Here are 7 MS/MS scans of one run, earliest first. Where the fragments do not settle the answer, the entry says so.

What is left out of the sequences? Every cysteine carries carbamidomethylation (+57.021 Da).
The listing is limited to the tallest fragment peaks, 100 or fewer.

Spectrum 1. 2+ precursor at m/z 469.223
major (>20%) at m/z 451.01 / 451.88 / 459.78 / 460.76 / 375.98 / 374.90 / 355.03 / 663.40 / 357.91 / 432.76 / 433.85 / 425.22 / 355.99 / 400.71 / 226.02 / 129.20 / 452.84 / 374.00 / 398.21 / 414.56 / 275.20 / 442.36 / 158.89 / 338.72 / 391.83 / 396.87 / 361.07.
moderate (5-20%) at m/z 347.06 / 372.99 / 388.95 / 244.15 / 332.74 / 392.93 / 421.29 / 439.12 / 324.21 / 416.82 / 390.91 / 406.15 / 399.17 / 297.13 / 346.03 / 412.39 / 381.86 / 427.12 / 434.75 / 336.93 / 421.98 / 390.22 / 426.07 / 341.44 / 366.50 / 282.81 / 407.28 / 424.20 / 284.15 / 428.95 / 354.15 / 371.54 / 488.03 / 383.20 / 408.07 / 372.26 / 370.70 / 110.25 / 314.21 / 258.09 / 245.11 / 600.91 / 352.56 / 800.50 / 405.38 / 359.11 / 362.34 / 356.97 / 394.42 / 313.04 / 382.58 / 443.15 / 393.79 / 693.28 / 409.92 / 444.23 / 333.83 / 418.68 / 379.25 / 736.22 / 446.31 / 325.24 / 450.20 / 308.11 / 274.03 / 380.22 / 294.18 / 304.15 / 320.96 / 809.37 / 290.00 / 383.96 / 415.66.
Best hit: unidentified
Measured neutral mass: 936.431 Da

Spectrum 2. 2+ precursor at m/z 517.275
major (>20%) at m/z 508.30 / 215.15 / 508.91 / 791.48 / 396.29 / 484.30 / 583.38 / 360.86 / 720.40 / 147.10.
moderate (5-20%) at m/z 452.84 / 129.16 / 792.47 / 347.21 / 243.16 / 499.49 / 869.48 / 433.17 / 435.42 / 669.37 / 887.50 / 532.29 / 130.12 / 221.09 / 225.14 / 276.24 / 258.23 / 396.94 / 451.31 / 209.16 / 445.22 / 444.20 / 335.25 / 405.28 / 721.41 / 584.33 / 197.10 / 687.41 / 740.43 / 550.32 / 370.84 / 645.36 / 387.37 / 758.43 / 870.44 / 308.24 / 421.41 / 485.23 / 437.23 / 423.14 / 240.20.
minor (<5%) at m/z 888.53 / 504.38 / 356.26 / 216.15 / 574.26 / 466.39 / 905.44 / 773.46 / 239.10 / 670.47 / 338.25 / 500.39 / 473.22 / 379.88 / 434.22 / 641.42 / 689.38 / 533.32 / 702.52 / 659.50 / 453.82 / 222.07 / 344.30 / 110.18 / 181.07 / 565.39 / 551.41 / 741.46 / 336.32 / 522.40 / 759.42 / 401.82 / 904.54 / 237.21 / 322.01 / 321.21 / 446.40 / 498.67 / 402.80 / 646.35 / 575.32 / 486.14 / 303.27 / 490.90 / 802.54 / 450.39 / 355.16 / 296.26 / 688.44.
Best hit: EIAHVHAEK, probability 99%
Modified residues: none | Explained intensity: 68% | Measured neutral mass: 1032.535 Da
Marked peaks:
y1 147.10
y2 276.24
y3 347.21
y4 484.30
y5 583.38
y6 720.40
y6²⁺ 360.86
y7 791.48
y7²⁺ 396.29
y8 904.54
y8²⁺ 452.84
b2 243.16
b4 451.31
b5 550.32
b6 687.41
b7 758.43
b8 887.50
y1-H2O 129.16
y2-H2O 258.23
y5-H2O 565.39
y7-H2O 773.46
b2-H2O 225.14
b3-H2O 296.26
b4-H2O 433.17
b5-H2O 532.29
b6-H2O 669.37
b7-H2O 740.43
b8-H2O 869.48
a2 215.15
precursor-H2O²⁺ 508.30
imm H 110.18
b4-H2O 13C 434.22
y4 13C 485.23
b5-H2O 13C 533.32
b5 13C 551.41
y5 13C 584.33
b6-H2O 13C 670.47
b6 13C 688.44
y6 13C 721.41
b7-H2O 13C 741.46
b7 13C 759.42
y7 13C 792.47
b8-H2O 13C 870.44
b8 13C 888.53

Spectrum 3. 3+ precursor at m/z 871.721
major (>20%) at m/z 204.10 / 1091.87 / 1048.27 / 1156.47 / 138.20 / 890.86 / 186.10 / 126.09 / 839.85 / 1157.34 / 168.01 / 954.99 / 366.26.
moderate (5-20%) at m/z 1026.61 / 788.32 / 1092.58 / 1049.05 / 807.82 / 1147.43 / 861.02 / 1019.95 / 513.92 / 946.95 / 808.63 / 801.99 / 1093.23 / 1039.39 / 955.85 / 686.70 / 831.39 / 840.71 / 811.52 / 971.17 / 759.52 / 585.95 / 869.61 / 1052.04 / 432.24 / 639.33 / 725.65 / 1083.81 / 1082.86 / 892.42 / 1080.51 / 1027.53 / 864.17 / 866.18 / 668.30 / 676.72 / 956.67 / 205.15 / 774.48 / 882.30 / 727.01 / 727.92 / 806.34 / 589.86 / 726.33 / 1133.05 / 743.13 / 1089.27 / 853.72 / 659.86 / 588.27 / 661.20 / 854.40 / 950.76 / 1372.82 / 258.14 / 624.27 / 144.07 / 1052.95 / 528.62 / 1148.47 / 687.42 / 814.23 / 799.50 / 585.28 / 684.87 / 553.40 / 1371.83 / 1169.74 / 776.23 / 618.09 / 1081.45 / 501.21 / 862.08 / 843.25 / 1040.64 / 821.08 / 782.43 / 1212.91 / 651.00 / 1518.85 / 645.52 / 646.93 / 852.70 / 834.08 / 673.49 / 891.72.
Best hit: SSQESGEETGSQENHPQESKGQPR, probability 99%
Modified residues: none | Explained intensity: 30% | Measured neutral mass: 2612.141 Da
Marked peaks:
y5 585.28
y9 1026.61
y9²⁺ 513.92
y11²⁺ 639.33
y14²⁺ 811.52
y15²⁺ 839.85
y16²⁺ 890.86
y17²⁺ 954.99
y18²⁺ 1019.95
y19²⁺ 1048.27
y20²⁺ 1091.87
y21²⁺ 1156.47
b4 432.24
b14²⁺ 725.65
b5-H2O 501.21
b13-H2O²⁺ 659.86
a8 806.34
y9 13C 1027.53

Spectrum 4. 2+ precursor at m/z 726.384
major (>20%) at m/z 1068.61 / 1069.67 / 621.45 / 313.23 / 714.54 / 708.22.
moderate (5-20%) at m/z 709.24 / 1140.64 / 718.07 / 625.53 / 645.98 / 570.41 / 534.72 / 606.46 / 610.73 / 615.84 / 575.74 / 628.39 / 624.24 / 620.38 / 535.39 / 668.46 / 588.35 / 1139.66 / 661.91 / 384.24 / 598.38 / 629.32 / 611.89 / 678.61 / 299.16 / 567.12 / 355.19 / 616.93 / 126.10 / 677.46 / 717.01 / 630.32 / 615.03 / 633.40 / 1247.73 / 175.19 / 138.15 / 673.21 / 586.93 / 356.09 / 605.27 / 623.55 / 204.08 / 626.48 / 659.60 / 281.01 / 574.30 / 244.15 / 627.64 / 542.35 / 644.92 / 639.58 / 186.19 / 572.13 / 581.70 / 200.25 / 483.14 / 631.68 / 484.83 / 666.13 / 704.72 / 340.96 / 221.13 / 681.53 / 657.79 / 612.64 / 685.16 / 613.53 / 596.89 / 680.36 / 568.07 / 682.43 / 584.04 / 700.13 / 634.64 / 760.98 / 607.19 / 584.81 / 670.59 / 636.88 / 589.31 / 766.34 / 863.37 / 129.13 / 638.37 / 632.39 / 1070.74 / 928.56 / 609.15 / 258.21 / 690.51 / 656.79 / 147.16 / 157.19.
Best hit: LAQAPEQPGQEKR, probability 99%
Modified residues: none | Explained intensity: 23% | Measured neutral mass: 1450.753 Da
Marked peaks:
y1 175.19
y6 714.54
y9 1068.61
y10 1139.66
y10²⁺ 570.41
b3 313.23
b4 384.24
y4-H2O 542.35
y9 13C 1069.67

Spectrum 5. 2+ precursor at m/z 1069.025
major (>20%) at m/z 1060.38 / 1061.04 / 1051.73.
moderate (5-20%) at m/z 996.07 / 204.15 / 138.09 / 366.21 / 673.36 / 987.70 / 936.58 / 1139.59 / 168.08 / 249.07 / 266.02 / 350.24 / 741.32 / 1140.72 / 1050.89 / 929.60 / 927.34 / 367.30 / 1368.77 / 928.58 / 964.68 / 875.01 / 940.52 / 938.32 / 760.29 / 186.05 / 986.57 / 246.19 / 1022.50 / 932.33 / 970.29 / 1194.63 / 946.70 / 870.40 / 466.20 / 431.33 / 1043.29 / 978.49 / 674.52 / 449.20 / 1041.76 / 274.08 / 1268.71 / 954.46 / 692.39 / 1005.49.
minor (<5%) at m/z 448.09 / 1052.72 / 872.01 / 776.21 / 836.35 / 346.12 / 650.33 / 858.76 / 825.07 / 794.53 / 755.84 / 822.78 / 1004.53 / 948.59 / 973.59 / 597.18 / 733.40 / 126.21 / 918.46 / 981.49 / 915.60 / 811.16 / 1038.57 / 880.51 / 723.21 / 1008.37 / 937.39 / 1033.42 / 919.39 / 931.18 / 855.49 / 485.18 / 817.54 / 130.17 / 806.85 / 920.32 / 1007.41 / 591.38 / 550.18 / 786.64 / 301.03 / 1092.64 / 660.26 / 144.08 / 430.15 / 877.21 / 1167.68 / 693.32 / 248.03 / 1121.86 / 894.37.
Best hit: QHTVTTTTKGENFTETDVK, probability 99%
Modified residues: none | Explained intensity: 33% | Measured neutral mass: 2136.035 Da
Marked peaks:
y2 246.19
y5 591.38
y6 692.39
y10 1139.59
y12 1368.77
b2 266.02
b4 466.20
b8 870.40
y1-NH3 130.17
b2-NH3 249.07
b3-NH3 350.24
b4-NH3 449.20
b6-H2O 650.33
b9-NH3 981.49
b10-NH3 1038.57
b11-NH3 1167.68
a7 741.32
y17²⁺ or y8-NH3 936.58
b18²⁺ or y18-H2O²⁺ 996.07
precursor-H2O²⁺ 1060.38
y10 13C 1140.72

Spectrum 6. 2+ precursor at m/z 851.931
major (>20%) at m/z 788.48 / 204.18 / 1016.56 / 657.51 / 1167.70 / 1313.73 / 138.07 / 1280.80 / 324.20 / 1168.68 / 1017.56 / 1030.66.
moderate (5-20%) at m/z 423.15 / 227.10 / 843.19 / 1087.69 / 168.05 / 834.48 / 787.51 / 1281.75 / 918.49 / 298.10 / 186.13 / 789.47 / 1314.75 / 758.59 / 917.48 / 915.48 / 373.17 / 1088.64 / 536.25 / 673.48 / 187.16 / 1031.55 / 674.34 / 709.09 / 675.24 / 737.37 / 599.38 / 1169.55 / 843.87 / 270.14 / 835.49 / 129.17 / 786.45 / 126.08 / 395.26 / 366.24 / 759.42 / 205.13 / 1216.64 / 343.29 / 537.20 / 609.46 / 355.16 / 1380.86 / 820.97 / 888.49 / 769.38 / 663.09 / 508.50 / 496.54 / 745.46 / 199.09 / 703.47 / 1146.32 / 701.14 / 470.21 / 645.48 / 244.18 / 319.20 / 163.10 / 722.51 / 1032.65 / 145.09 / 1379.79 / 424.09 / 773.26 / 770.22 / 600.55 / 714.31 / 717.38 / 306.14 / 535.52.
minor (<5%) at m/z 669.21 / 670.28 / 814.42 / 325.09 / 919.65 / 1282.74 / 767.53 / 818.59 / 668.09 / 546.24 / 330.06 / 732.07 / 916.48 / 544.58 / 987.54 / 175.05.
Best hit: GEHVLHLEPGSVESGR, probability 99%
Modified residues: none | Explained intensity: 35% | Measured neutral mass: 1701.847 Da
Marked peaks:
y3 319.20
y8 788.48
y9 917.48
y10 1030.66
y11 1167.70
y12 1280.80
y13 1379.79
b2 187.16
b3 324.20
b4 423.15
b5 536.25
b6 673.48
b7 786.45
b8 915.48
b3-H2O 306.14
a4 395.26
a6 645.48
a7 758.59
precursor-H2O²⁺ 843.19
b4 13C 424.09
y8 13C 789.47
b8 13C 916.48
y10 13C 1031.55
y11 13C 1168.68
y12 13C 1281.75

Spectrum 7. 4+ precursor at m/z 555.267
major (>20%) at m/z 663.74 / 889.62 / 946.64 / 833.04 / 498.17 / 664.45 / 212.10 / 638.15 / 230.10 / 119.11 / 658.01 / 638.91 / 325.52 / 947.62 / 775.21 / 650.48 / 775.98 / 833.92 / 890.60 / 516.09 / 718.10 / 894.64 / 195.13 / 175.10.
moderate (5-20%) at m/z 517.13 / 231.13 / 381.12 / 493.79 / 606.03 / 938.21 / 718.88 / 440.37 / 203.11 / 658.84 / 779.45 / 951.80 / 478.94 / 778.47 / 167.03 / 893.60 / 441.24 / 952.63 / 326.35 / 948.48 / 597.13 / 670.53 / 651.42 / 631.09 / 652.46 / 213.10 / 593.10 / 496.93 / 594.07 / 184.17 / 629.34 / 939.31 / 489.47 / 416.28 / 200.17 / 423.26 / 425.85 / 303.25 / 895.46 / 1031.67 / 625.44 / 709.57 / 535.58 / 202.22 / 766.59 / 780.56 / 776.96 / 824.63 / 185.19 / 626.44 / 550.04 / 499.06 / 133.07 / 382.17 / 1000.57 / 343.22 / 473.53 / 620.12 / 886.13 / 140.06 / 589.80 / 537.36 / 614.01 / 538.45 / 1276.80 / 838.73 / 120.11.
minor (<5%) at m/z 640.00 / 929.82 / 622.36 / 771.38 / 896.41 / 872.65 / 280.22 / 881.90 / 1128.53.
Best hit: none found
Measured neutral mass: 2217.039 Da

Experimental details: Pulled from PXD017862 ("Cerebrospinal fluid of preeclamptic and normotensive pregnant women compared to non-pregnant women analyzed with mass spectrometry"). Species of origin: Homo sapiens. The study asks whether pregnancy-related proteins in cerebrospinal fluid are associated with preeclampsia. CSF collected at spinal anesthesia from preeclamptic women, normotensive pregnant women and non-pregnant women was compared by label-free proteomics. Sample conditions: material: cerebrospinal fluid; clinical group: preeclampsia. The peptides come from proteins digested with trypsin. Tandem mass spectra were obtained on Orbitrap Fusion Lumos. Fragment m/z values are accurate only to about 0.5.